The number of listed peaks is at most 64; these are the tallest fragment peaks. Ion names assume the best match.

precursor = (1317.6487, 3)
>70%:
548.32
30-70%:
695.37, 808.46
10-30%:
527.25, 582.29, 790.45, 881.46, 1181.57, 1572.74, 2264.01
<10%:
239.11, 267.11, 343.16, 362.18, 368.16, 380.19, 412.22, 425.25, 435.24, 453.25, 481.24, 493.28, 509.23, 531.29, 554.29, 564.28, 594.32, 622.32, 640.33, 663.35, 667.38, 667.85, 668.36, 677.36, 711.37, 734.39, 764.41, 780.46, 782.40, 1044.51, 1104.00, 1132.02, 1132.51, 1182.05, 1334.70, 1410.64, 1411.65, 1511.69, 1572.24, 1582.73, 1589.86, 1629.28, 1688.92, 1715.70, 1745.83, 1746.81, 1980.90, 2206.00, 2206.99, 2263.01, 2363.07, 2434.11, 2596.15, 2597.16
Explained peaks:
- y4, 548.32
- b6, 695.37
- b7, 808.46
- b5, 582.29
- y19 iso1, 2264.01
- internal PSIND, 527.25
- y28^2+ iso1, 1572.74
- y7, 881.46
- y9, 1181.57
- b7-18, 790.45
- y19, 2263.01
- internal ITHE, 481.24
- b6-18, 677.36
- b4, 453.25
- internal THE, 368.16
- y18 iso1, 2206.99
- y8, 1044.51
- y13, 1582.73
- a6, 667.38
- y12, 1511.69
- y28^2+, 1572.24
- internal PSINDI, 640.33
- a7, 780.46
- a5, 554.29
- b16, 1688.92
- internal HE, 267.11
- y19^2+, 1132.02
- internal IND, 343.16
- b12, 1334.70
- b5-18, 564.28
- y18, 2206.00
- y5, 663.35
- b4-18, 435.24
- y6, 734.39
- a4, 425.25
- internal PSIN, 412.22
- b12^2+, 667.85
- b15, 1589.86
- y4-17, 531.29
- internal HELL, 493.28
- y11 iso1, 1411.65
- y11, 1410.64
Putative peptide: TITHELLPSINDIAAVGPESFYATNDHYFADPYLR, secure
Modifications: none; Chemical formula: C181H264N44O56; Intensity explained: 83%; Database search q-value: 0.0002; Measured neutral mass: 3949.924 Da; Residues whose order the peaks leave open: T1-H4, P8-D12, I13-A15, P18-Y22, N25-D26, P32-R35

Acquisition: The biological source of the sample is Rattus norvegicus. The digestion used trypsin. The mass spectrometer used for acquisition was Q Exactive HF-X.